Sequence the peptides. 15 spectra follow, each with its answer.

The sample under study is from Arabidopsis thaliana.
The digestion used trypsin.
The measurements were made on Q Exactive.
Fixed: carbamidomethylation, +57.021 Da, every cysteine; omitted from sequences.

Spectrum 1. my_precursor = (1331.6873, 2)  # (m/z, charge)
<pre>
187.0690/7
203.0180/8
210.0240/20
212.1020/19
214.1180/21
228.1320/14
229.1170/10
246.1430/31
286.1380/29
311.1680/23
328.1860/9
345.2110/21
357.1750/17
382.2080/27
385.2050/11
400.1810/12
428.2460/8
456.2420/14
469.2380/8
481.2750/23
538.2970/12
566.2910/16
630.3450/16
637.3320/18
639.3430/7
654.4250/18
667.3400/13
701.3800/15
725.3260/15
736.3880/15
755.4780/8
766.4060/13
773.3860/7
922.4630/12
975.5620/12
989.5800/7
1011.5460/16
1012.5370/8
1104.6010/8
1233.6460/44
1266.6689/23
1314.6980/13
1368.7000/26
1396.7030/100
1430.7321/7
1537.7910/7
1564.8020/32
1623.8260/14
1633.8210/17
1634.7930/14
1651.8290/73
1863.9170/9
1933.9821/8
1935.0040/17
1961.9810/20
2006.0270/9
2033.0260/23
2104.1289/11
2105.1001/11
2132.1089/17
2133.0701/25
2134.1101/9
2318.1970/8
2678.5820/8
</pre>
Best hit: IRITGITGYEEYPASPNVAVGEVNL, probability 99%
Elemental formula: C119H188N30O39; Calculated mass: 2661.3650 Da
Fragment matches: 187.0690 is internal-GE; 212.1020 is internal-PN; 214.1180 is internal-NV; 228.1320 is y2-18; 229.1170 is y2-17; 246.1430 is y2; 286.1380 is internal-VGE; 311.1680 is internal-PNV; 328.1860 is y3-17; 345.2110 is y3; 357.1750 is internal-AVGE; 382.2080 is internal-PNVA; 385.2050 is internal-VGEV; 400.1810 is internal-GEVN; 456.2420 is y4-18; 481.2750 is internal-PNVAV; 538.2970 is internal-PNVAVG; 566.2910 is internal-PASPNV; 630.3450 is y6; 654.4250 is b6; 701.3800 is y7; 755.4780 is b7; 975.5620 is b9; 1011.5460 is y10; 1104.6010 is b10; 1233.6460 is b11; 1266.6689 is y13; 1396.7030 is b12; 1564.8020 is b14; 1623.8260 is a15; 1633.8210 is b15-18; 1634.7930 is b15-17; 1651.8290 is b15; 1961.9810 is b18; 2033.0260 is b19; 2132.1089 is b20; 2318.1970 is b22

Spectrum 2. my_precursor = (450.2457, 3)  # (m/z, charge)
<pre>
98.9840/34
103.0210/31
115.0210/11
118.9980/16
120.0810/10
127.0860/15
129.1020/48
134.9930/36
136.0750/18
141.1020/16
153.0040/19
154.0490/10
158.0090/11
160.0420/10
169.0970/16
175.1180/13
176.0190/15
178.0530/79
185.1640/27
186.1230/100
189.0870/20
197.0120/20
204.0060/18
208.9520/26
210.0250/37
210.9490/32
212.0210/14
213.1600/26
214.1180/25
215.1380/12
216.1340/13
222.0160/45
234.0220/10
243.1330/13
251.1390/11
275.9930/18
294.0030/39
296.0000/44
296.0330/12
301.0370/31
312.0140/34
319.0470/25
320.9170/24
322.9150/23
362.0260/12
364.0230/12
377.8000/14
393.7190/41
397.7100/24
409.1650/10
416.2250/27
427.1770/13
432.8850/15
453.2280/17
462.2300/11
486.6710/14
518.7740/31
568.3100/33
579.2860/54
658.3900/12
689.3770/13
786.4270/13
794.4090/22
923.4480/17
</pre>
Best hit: NVVLESKYGSPR, probability 99%
Elemental formula: C59H97N17O19; Calculated mass: 1347.7147 Da
Fragment matches: 136.0750 is immonium Y; 175.1180 is y1; 186.1230 is a2; 214.1180 is b2; 397.7100 is y7(2+); 416.2250 is y4; 453.2280 is y8-18(2+); 462.2300 is y8(2+); 518.7740 is y9(2+); 568.3100 is y10(2+); 579.2860 is y5; 689.3770 is y6-18; 794.4090 is y7; 923.4480 is y8

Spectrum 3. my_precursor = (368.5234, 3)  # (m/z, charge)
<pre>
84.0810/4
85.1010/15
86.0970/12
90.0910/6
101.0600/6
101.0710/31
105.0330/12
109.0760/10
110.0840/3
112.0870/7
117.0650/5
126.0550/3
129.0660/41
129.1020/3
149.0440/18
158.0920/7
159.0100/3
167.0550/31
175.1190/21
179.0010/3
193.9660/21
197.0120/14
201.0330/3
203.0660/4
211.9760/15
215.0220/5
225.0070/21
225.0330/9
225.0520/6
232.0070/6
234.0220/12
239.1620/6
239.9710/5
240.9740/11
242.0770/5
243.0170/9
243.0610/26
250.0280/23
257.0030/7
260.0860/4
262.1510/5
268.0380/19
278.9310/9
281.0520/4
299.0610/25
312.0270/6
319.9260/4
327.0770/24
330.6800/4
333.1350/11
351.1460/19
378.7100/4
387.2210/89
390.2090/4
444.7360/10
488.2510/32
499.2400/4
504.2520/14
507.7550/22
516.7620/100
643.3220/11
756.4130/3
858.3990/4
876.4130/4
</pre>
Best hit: AGSDLRNQSR, probability 99%
Elemental formula: C42H74N18O17; Calculated mass: 1102.5479 Da; Protein: Small ribosomal subunit protein uS4c (rps4, P56799)
Fragment matches: 86.0970 is immonium L/I; 101.0710 is a2; 112.0870 is immonium R-17; 129.0660 is b2; 158.0920 is y1-17; 175.1190 is y1; 203.0660 is internal-SD; 242.0770 is internal-GSD-18; 260.0860 is internal-GSD; 262.1510 is y2; 330.6800 is y5(2+); 378.7100 is y6-17(2+); 387.2210 is y6(2+); 390.2090 is y3; 444.7360 is y7(2+); 488.2510 is y8(2+); 504.2520 is y4; 507.7550 is y9-18(2+); 516.7620 is y9(2+); 643.3220 is y5-17; 756.4130 is y6-17

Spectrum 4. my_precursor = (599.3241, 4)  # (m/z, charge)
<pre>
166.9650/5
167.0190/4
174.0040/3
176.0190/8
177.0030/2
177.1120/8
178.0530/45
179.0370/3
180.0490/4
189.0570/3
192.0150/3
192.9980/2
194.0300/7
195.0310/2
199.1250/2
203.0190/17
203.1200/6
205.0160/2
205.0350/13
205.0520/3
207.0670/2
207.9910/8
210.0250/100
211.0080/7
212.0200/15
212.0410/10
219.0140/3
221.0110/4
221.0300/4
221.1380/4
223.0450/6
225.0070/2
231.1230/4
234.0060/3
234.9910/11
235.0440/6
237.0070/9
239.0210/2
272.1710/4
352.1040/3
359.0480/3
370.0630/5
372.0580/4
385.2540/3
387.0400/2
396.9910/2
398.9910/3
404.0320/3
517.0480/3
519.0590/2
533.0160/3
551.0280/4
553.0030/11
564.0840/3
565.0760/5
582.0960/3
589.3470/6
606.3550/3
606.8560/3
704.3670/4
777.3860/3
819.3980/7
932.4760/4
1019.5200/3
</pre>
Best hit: MVKKHPQLLHYSIDDGFLPR, probability 90%
Elemental formula: C110H172N30O28S; Calculated mass: 2393.2678 Da
Fragment matches: 203.1200 is a2; 272.1710 is y2; 385.2540 is y3; 589.3470 is y5; 606.3550 is b5-18; 606.8560 is b10(2+); 704.3670 is y6; 819.3980 is y7; 932.4760 is y8; 1019.5200 is y9

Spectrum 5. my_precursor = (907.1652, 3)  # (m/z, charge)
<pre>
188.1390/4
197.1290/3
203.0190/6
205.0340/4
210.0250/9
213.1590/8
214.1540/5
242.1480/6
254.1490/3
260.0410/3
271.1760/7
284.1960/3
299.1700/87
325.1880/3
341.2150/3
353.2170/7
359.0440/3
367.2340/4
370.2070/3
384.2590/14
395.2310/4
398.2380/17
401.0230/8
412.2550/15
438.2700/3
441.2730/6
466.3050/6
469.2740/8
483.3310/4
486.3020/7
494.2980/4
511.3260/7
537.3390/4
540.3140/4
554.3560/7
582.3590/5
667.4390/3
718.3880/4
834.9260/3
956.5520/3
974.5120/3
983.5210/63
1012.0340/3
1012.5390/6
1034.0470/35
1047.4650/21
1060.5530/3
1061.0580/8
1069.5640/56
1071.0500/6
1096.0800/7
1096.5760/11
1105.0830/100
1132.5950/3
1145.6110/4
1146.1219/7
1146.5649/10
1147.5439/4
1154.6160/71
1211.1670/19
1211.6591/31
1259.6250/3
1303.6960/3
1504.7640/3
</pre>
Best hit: IGQIVAATPSLFSYSVENSLRPTIR, probability 90%
Elemental formula: C122H199N33O37; Calculated mass: 2718.4705 Da
Fragment matches: 213.1590 is internal-IV; 214.1540 is internal-QI-28; 242.1480 is internal-QI; 271.1760 is a3; 284.1960 is internal-IVA; 299.1700 is b3; 341.2150 is internal-QIV; 384.2590 is a4; 395.2310 is b4-17; 398.2380 is internal-GQIV; 412.2550 is b4; 469.2740 is y4-17; 483.3310 is a5; 486.3020 is y4; 494.2980 is b5-17; 511.3260 is b5; 582.3590 is b6; 974.5120 is y17-18(2+); 983.5210 is y17(2+); 1034.0470 is y18(2+); 1060.5530 is y19-18(2+); 1061.0580 is y19-17(2+); 1069.5640 is y19(2+); 1096.0800 is y20-18(2+); 1096.5760 is y20-17(2+); 1105.0830 is y20(2+); 1145.6110 is y21-18(2+); 1146.1219 is y21-18(2+) isotope; 1154.6160 is y21(2+); 1211.1670 is y22(2+); 1211.6591 is y22(2+) isotope; 1303.6960 is y24(2+); 1504.7640 is y13-17

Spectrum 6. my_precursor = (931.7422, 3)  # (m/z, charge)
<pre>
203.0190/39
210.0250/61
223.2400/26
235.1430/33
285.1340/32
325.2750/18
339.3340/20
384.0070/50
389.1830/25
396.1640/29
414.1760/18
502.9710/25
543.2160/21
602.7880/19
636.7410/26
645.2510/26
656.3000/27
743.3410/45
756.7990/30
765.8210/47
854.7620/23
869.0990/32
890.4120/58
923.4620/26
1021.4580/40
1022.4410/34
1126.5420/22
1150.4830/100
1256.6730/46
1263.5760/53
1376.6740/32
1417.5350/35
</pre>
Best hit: HFEETGEDENTQLIEMFSHQTDR, probability 99%
Elemental formula: C117H173N33O45S; Calculated mass: 2792.1984 Da; Protein: Protein PLASTID TRANSCRIPTIONALLY ACTIVE 12, chloroplastic (PTAC12, F4IHY7)
Fragment matches: 285.1340 is b2; 396.1640 is b3-18; 414.1760 is b3; 543.2160 is b4; 636.7410 is b11-17(2+); 645.2510 is b11(2+); 656.3000 is y5; 743.3410 is y6; 765.8210 is b13(2+); 890.4120 is y7; 1021.4580 is y8; 1150.4830 is y9; 1263.5760 is y10; 1376.6740 is y11; 1417.5350 is b12

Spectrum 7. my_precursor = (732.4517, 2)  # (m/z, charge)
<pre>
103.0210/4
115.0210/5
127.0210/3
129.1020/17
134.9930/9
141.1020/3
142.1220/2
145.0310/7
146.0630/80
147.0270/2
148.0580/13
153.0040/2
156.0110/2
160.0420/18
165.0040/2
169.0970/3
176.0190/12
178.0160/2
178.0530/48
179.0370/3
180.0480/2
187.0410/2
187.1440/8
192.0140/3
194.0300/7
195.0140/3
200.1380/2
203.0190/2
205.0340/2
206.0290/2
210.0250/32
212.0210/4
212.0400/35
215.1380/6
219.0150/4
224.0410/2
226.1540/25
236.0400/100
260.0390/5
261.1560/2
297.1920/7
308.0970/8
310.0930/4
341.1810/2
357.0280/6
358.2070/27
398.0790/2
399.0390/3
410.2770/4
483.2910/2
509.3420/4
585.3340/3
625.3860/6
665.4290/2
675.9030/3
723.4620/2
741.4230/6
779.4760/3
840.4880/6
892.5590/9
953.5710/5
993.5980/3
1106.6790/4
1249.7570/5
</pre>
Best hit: ITPAKIVGVNIPKN, probability 90%
Elemental formula: C67H118N18O18; Calculated mass: 1462.8871 Da
Fragment matches: 187.1440 is a2; 215.1380 is b2; 261.1560 is y2; 341.1810 is y3-17; 358.2070 is y3; 585.3340 is y5; 625.3860 is y12(2+); 675.9030 is y13(2+); 723.4620 is b7; 741.4230 is y7; 840.4880 is y8; 953.5710 is y9; 993.5980 is b10; 1106.6790 is b11; 1249.7570 is y12

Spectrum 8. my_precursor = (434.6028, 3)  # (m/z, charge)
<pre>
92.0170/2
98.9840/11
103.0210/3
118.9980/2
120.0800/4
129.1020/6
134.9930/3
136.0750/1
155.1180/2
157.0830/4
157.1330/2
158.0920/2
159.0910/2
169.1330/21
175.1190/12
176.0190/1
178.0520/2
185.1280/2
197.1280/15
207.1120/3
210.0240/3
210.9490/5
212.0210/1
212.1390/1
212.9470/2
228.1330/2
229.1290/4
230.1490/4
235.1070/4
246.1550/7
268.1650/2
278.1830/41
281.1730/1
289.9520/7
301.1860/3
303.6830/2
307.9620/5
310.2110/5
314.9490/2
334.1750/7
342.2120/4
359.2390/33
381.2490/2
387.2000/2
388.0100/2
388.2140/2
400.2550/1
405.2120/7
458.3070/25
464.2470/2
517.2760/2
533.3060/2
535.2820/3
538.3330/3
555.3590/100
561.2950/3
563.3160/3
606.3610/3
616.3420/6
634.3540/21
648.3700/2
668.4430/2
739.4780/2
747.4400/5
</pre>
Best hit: TKSFVALPVIAR, probability 98%
Elemental formula: C61H104N16O15; Calculated mass: 1300.7867 Da
Fragment matches: 120.0800 is immonium F; 157.1330 is internal-AL-28; 158.0920 is y1-17; 169.1330 is internal-PV-28; 175.1190 is y1; 185.1280 is internal-AL; 197.1280 is internal-PV; 207.1120 is internal-SF-28; 212.1390 is b2-18; 229.1290 is y2-17; 230.1490 is b2; 235.1070 is internal-SF; 246.1550 is y2; 278.1830 is y5(2+); 310.2110 is internal-LPV; 334.1750 is internal-SFV; 342.2120 is y3-17; 359.2390 is y3; 381.2490 is internal-VALP; 405.2120 is internal-SFVA; 458.3070 is y4; 464.2470 is b4; 538.3330 is y5-17; 555.3590 is y5; 563.3160 is b5; 606.3610 is a6; 616.3420 is b6-18; 634.3540 is b6; 668.4430 is y6; 739.4780 is y7; 747.4400 is b7

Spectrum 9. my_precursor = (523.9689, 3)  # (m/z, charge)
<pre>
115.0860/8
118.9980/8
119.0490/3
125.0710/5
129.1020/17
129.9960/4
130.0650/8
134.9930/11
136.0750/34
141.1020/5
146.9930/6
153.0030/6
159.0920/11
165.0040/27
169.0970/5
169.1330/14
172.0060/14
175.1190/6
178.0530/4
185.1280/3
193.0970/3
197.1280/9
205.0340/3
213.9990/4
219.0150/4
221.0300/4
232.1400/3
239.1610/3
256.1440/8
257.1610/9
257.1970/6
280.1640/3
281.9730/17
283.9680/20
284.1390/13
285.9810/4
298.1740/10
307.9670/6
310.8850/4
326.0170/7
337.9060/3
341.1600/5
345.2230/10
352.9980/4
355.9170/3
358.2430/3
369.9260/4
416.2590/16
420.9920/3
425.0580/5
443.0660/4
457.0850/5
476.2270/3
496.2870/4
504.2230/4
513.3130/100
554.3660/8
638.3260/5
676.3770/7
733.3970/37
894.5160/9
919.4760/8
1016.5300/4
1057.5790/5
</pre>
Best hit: KKPVTPWGYPALGR, probability 99%
Elemental formula: C75H116N20O17; Calculated mass: 1568.8827 Da
Fragment matches: 129.1020 is b2(2+); 136.0750 is immonium Y; 141.1020 is internal-PA-28; 159.0920 is immonium W; 169.0970 is internal-PA; 169.1330 is internal-PV-28; 175.1190 is y1; 185.1280 is internal-AL; 197.1280 is internal-PV; 232.1400 is y2; 256.1440 is internal-PW-28; 257.1610 is y5(2+); 257.1970 is b2; 280.1640 is internal-PVT-18; 284.1390 is internal-PW; 298.1740 is internal-PVT; 341.1600 is internal-PWG; 345.2230 is y3; 416.2590 is y4; 496.2870 is y5-17; 504.2230 is internal-PWGY; 513.3130 is y5; 554.3660 is b5; 638.3260 is internal-PVTPWG; 676.3770 is y6; 733.3970 is y7; 894.5160 is b8; 919.4760 is y8; 1016.5300 is y9; 1057.5790 is b9

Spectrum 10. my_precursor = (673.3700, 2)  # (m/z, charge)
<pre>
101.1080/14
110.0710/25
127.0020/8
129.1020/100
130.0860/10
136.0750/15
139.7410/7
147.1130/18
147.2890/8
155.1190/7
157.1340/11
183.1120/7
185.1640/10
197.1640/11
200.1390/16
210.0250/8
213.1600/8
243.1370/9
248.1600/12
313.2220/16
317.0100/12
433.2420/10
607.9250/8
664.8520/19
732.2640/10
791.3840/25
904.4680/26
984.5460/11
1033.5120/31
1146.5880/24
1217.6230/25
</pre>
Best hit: KAIELTEQANTK, probability 99%
Elemental formula: C57H100N16O21; Calculated mass: 1344.7249 Da; Protein: Small ribosomal subunit protein uS3c (rps3, P56798)
Fragment matches: 101.1080 is a1; 129.1020 is y1-18; 130.0860 is y1-17; 147.1130 is y1; 183.1120 is b2-17; 200.1390 is b2; 248.1600 is y2; 313.2220 is b3; 433.2420 is y4; 664.8520 is p-17(2+); 791.3840 is y7; 904.4680 is y8; 984.5460 is b9; 1033.5120 is y9; 1146.5880 is y10; 1217.6230 is y11

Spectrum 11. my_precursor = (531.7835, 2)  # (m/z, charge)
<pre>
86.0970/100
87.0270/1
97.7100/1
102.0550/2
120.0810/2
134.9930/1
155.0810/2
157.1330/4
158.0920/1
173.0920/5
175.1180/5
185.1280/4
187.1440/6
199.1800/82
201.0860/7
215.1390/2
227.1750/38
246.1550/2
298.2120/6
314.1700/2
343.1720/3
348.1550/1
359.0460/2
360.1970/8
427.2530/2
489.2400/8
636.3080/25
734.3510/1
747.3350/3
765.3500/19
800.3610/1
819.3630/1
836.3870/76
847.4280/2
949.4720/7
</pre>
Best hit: LLAEFENAR, probability 99%
Elemental formula: C47H75N13O15; Calculated mass: 1061.5506 Da
Fragment matches: 86.0970 is immonium L/I; 102.0550 is immonium E; 120.0810 is immonium F; 157.1330 is internal-LA-28; 158.0920 is y1-17; 173.0920 is internal-AE-28; 175.1180 is y1; 185.1280 is internal-LA; 199.1800 is a2; 201.0860 is internal-AE; 227.1750 is b2; 246.1550 is y2; 298.2120 is b3; 314.1700 is internal-LAE; 343.1720 is y3-17; 348.1550 is internal-AEF; 360.1970 is y3; 427.2530 is b4; 489.2400 is y4; 636.3080 is y5; 747.3350 is y6-18; 765.3500 is y6; 819.3630 is y7-17; 836.3870 is y7; 949.4720 is y8

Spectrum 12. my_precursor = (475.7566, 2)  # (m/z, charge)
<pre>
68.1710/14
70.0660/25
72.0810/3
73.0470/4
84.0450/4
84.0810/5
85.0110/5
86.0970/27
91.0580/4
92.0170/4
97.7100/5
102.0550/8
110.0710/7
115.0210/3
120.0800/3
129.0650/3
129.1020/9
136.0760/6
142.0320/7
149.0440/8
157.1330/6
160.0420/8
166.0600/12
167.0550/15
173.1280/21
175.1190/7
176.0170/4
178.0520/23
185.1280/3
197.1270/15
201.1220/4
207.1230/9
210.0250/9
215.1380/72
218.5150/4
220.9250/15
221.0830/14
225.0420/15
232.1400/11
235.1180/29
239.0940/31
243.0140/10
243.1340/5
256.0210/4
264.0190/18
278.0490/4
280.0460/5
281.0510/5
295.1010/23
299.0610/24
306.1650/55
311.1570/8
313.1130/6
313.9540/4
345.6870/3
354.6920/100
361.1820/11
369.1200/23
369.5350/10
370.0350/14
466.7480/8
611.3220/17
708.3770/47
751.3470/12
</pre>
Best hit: EIPHLEGR, probability 85%; something else, probability 15%
Elemental formula: C41H67N13O13; Calculated mass: 949.4981 Da
Fragment matches: 70.0660 is immonium P; 84.0450 is immonium E-18; 86.0970 is immonium L/I; 102.0550 is a1; 110.0710 is immonium H; 175.1190 is y1; 207.1230 is internal-PH-28; 215.1380 is a2; 232.1400 is y2; 235.1180 is internal-PH; 243.1340 is b2; 306.1650 is y5(2+); 345.6870 is y6-18(2+); 354.6920 is y6(2+); 361.1820 is y3; 466.7480 is p-18(2+); 611.3220 is y5; 708.3770 is y6

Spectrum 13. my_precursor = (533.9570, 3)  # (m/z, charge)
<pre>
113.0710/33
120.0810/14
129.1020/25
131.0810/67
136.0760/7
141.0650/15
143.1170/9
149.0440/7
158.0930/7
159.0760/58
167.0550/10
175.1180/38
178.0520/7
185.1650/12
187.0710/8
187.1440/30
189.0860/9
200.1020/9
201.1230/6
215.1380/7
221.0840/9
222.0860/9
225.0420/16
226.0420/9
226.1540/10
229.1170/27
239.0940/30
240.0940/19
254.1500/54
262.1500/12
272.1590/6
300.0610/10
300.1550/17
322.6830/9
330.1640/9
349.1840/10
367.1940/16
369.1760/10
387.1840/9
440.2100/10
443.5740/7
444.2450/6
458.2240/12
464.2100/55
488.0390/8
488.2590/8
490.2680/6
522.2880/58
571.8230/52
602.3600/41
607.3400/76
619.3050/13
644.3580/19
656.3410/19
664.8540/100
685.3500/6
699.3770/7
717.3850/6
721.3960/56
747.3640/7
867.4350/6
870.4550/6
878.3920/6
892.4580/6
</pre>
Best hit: GTLDAVGVKDRQQGR, probability 99%
Elemental formula: C65H114N24O23; Calculated mass: 1598.8489 Da
Fragment matches: 131.0810 is a2; 141.0650 is b2-18; 158.0930 is y1-17; 159.0760 is b2; 175.1180 is y1; 187.0710 is internal-DA; 187.1440 is internal-TL-28; 201.1230 is internal-LD-28; 215.1380 is internal-TL; 229.1170 is internal-LD; 254.1500 is b3-18; 272.1590 is b3; 300.1550 is internal-LDA; 322.6830 is y5(2+); 330.1640 is internal-TLD; 369.1760 is b4-18; 387.1840 is b4; 440.2100 is b5-18; 443.5740 is y12(3+); 444.2450 is y7(2+); 458.2240 is b5; 488.2590 is y4; 522.2880 is y9(2+); 571.8230 is y10(2+); 607.3400 is y11(2+); 644.3580 is y5; 656.3410 is y12-17(2+); 664.8540 is y12(2+); 721.3960 is y13(2+); 870.4550 is y7-17

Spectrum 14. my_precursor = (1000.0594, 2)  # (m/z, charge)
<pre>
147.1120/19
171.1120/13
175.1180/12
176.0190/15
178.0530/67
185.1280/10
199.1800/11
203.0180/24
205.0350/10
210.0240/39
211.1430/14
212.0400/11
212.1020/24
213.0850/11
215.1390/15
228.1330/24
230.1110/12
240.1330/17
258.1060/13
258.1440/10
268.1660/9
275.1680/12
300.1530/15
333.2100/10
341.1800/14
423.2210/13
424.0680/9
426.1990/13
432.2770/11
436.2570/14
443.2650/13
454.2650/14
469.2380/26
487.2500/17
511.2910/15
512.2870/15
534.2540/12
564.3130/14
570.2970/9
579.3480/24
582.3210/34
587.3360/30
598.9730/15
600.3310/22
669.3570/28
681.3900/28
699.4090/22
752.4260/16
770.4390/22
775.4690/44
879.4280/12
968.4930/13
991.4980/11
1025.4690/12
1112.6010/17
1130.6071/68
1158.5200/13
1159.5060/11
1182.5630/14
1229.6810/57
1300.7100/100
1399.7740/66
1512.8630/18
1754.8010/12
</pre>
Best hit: ASVQTLVAVEPEPVFVSVK, probability 98%
Elemental formula: C92H151N21O28; Calculated mass: 1998.1037 Da
Fragment matches: 147.1120 is y1; 171.1120 is internal-VA; 212.1020 is internal-QT-18; 215.1390 is internal-TL; 228.1330 is internal-VQ; 230.1110 is internal-QT; 240.1330 is b3-18; 258.1440 is b3; 300.1530 is internal-AVE; 333.2100 is y3; 423.2210 is internal-PEPV; 432.2770 is y4; 443.2650 is internal-PVFV; 469.2380 is b5-18; 487.2500 is b5; 579.3480 is y5; 582.3210 is b6-18; 600.3310 is b6; 669.3570 is internal-PEPVFV; 681.3900 is b7-18; 752.4260 is b8-18; 770.4390 is b8; 775.4690 is y7; 1112.6010 is y10-18; 1130.6071 is y10; 1229.6810 is y11; 1300.7100 is y12; 1399.7740 is y13; 1512.8630 is y14

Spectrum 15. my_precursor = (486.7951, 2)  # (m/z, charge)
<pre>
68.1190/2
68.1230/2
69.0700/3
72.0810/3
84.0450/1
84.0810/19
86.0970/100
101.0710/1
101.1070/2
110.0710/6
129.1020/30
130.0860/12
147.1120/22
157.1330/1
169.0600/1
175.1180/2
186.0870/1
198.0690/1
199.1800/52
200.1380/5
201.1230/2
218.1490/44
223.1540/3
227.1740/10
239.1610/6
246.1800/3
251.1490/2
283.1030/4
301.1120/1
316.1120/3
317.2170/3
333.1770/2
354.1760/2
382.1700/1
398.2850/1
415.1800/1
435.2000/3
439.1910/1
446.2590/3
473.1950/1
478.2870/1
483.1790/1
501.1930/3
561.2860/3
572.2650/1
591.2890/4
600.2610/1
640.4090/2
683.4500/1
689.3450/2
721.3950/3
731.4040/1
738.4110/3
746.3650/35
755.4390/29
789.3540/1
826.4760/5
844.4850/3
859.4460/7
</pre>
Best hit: KLRIEDAK, probability 99%
Elemental formula: C42H77N13O13; Calculated mass: 971.5764 Da
Fragment matches: 84.0450 is immonium E-18; 84.0810 is immonium K-17; 86.0970 is immonium L/I; 101.1070 is a1; 129.1020 is y1-18; 130.0860 is y1-17; 147.1120 is y1; 200.1380 is y2-18; 201.1230 is y2-17; 218.1490 is y2; 316.1120 is internal-EDA; 333.1770 is y3; 398.2850 is b3; 640.4090 is b5; 731.4040 is y6; 738.4110 is b6-17; 755.4390 is b6; 826.4760 is b7; 844.4850 is y7